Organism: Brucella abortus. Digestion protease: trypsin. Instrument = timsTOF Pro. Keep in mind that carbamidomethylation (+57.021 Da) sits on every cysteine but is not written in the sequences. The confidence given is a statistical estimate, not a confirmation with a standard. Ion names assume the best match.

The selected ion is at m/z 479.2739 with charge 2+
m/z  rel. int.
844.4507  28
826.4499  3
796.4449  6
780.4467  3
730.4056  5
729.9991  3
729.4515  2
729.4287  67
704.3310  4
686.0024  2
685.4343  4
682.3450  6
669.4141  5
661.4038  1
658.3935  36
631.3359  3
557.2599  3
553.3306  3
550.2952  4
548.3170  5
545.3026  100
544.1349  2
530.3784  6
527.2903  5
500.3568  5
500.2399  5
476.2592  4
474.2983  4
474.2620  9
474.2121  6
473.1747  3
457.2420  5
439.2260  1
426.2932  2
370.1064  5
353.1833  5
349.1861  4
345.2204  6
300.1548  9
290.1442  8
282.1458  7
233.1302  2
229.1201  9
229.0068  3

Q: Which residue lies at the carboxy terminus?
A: R, arginine.

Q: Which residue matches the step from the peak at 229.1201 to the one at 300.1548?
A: The gap is 71.0347, which matches alanine (A), residue mass 71.0371.

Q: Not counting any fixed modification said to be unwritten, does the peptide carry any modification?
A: No reportable modification.

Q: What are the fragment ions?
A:
345.22 → y(3)
474.26 → y(4)
545.30 → y(5)
658.39 → y(6)
729.43 → y(7)
844.45 → y(8)
229.12 → b(2)
300.15 → b(3)
457.24 → y(4)-NH3
527.29 → y(5)-H2O
826.45 → y(8)-H2O
282.15 → b(3)-H2O

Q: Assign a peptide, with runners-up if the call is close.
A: IDAIAEGIR - very high

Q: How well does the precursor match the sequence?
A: The mass error is +4.3 ppm, as the calculated m/z is 479.2718.

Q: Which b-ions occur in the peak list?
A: b2 and b3.